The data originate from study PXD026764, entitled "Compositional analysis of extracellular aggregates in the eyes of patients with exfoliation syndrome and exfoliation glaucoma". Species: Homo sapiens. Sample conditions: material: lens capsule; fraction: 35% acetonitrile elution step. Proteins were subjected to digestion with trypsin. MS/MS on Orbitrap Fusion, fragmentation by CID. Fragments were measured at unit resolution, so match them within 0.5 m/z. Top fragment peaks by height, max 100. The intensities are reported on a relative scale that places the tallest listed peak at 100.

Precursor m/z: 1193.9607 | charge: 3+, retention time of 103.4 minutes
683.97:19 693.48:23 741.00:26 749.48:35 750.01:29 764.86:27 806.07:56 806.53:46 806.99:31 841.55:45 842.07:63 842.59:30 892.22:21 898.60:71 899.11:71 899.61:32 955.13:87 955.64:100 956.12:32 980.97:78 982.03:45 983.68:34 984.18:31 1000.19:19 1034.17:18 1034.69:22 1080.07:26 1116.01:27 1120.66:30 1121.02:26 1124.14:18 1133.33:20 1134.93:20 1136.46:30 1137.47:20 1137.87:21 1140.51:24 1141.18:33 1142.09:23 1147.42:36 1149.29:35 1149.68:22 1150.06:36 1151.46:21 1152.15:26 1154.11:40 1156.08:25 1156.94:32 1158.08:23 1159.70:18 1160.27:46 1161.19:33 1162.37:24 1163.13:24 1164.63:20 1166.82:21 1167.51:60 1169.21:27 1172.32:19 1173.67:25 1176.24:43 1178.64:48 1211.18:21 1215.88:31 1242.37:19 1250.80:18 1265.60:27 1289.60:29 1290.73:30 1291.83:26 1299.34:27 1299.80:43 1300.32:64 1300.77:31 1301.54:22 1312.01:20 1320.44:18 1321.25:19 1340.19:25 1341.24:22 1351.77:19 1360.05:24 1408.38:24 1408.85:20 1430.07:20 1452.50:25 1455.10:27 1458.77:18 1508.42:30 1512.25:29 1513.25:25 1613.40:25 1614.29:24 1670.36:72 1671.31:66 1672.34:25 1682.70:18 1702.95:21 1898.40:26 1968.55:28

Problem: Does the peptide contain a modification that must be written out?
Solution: Yes, it carries a TMT 6/10/11-plex tag on the N-terminus and a TMT 6/10/11-plex tag on K2.

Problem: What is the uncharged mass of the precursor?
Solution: With 1.00728 as the proton mass, (m/z − 1.00728) × 3 = 3578.860 Da.

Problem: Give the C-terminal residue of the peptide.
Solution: Arginine, i.e. R.

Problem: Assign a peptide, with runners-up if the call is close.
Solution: [TMT6plex]-VK[TMT6plex]LQELESLIANLGTGDEMVTDQAFEDR [0.99]

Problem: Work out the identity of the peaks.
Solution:
693.48  b8++
750.01  b9++
806.53  b10++
842.07  b11++
899.11  b12++
955.64  b13++
984.18  b14++
1034.69  b15++
1120.66  b17++
1250.80  b19++
1300.32  b20++
1408.38  b22++